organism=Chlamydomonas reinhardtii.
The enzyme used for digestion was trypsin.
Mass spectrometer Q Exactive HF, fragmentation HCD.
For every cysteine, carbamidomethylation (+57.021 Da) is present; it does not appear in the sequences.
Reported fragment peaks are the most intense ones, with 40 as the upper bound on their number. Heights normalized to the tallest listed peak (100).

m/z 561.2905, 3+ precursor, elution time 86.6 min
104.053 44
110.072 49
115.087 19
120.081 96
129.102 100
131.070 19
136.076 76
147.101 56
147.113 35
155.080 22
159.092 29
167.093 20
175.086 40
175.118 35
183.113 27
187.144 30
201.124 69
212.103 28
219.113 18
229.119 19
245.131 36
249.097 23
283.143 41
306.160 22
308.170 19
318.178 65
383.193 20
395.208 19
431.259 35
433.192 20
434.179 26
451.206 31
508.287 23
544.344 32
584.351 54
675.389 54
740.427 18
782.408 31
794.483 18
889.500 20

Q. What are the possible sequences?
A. QHANPNMTIMLIGNK
Match confidence: 99%

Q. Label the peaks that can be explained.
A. 129.102: y1-H2O, 318.178: y3, 675.389: y6, 110.072: H immonium, 104.053: M immonium, 431.259: y4, 147.113: y1, 544.344: y5, 451.206: b4, 434.179: b4-NH3, 249.097: b2-NH3, 889.500: y8, 433.192: b4-H2O

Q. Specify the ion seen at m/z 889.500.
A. The signal at m/z 889.500 corresponds to y8, namely the last 8 residues (TIMLIGNK), charge 1+.

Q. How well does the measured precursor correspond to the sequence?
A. The calculated m/z equals 561.2886; accordingly, the error equals +3.4 ppm.

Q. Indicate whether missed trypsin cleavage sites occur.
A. None present.

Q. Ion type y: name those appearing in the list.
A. y1, y3, y4, y5, y6 and y8.